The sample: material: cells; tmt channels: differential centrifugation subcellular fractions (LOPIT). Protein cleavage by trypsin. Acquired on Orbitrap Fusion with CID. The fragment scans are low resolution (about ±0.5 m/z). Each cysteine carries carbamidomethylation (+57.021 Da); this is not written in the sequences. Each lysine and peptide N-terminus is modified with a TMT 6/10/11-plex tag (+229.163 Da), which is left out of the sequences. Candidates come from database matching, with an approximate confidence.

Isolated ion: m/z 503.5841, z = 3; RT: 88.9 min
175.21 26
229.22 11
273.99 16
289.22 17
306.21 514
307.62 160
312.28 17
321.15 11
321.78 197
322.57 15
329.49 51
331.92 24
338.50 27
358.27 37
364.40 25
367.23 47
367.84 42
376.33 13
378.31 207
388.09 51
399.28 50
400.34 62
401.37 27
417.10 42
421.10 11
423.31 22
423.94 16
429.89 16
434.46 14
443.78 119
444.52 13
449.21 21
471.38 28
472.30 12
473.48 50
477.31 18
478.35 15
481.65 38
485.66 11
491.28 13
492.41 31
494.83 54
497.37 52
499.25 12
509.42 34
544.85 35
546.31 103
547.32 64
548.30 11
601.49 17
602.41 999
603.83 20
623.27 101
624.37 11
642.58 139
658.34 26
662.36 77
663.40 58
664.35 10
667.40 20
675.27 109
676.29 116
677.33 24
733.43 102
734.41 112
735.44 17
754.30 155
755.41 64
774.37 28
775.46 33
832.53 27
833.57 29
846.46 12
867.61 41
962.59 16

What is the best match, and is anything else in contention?
QFHIMMADMR
Certainty: 0.99
Next best: none

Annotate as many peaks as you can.
175.21,y1 +R
306.21,y2 +M
623.27,y5 +MAD
754.30,y6 +M
358.27,b1 +Q
321.78,b3^2+ +FH
443.78,b5^2+ +IM
509.42,b6^2+ +M
544.85,b7^2+ +A
602.41,b8^2+ +D

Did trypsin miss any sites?
No, none.

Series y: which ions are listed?
y1, y2, y5 and y6.

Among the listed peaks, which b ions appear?
b1, b3, b5, b6, b7 and b8.